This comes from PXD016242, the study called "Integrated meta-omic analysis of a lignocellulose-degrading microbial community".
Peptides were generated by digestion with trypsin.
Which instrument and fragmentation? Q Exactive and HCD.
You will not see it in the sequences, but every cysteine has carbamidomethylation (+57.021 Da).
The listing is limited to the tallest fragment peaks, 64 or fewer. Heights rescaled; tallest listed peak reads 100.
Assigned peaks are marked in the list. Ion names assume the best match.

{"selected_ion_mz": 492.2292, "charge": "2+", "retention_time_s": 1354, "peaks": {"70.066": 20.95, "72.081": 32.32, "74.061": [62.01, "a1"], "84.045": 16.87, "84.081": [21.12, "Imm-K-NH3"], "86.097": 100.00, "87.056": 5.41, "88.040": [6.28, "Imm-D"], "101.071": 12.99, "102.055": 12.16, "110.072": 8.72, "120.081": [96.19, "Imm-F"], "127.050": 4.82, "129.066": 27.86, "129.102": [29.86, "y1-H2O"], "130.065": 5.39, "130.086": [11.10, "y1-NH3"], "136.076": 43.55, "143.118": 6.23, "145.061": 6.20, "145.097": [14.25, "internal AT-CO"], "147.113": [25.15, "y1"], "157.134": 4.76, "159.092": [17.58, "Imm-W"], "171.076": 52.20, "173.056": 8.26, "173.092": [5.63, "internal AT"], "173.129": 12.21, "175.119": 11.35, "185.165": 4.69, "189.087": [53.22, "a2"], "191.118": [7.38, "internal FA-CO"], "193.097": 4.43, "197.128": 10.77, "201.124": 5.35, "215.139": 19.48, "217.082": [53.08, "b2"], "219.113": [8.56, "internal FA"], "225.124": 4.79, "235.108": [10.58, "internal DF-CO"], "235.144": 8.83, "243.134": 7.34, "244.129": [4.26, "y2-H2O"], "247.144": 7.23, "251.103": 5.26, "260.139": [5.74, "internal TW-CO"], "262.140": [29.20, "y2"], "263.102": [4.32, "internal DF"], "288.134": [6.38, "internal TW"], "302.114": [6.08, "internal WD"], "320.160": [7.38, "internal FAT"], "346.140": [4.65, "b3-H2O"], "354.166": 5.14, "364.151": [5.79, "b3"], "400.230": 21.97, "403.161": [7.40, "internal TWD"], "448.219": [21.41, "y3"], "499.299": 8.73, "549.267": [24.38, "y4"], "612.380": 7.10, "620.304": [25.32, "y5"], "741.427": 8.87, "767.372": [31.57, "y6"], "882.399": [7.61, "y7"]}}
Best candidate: TDFATWDK
Certainty: 99%
Precursor error: +4.3 ppm | Intensity explained: 54% | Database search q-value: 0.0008 | Precursor neutral mass: 982.444 Da | Termini: one end was not made by the enzyme | Residues whose order the peaks leave open: none